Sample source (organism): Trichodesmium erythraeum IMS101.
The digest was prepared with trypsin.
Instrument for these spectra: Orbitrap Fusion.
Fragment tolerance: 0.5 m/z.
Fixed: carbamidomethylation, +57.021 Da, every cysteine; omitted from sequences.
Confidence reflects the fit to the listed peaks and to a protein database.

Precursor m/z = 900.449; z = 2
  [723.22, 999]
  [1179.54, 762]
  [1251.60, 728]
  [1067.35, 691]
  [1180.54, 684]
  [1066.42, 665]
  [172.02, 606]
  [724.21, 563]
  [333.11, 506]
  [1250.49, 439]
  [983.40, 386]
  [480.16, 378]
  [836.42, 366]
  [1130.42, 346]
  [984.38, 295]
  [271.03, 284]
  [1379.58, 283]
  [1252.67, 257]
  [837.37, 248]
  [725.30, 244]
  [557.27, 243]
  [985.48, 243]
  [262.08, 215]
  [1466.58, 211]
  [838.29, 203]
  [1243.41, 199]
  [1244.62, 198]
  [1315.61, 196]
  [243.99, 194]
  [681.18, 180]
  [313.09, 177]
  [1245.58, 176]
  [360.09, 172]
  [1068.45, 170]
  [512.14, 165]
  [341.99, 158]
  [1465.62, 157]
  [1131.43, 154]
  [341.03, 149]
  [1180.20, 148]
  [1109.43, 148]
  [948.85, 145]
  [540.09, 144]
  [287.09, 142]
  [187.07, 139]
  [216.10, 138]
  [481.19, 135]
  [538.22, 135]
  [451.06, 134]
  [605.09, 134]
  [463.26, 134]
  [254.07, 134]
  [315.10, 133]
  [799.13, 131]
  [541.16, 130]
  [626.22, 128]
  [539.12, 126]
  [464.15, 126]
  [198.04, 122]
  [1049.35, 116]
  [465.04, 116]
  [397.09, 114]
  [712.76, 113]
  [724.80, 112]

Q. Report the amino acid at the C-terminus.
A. Arginine, written R.

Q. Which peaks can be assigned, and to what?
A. 262.08 [y2 +SR], 333.11 [y3 +A], 480.16 [y4 +F], 723.22 [y6 +GW], 836.42 [y7 +L], 983.40 [y8 +F], 1130.42 [y9 +M(ox)], 1243.41 [y10 +L], 172.02 [b2 +GN], 271.03 [b3 +V], 557.27 [b6 +SQA], 315.10 [y3-H2O], 254.07 [b3-NH3], 341.03 [b4-NH3], 540.09 [b6-NH3], 481.19 [y4 iso1], 724.21 [y6 iso1], 837.37 [y7 iso1], 984.38 [y8 iso1], 1131.43 [y9 iso1]

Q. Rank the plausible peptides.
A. GNVSQALM(ox)FLGWFASR
Assignment confidence: very strong

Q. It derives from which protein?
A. OpcA protein (Tery_0685, Q118F2), residues 295 to 310.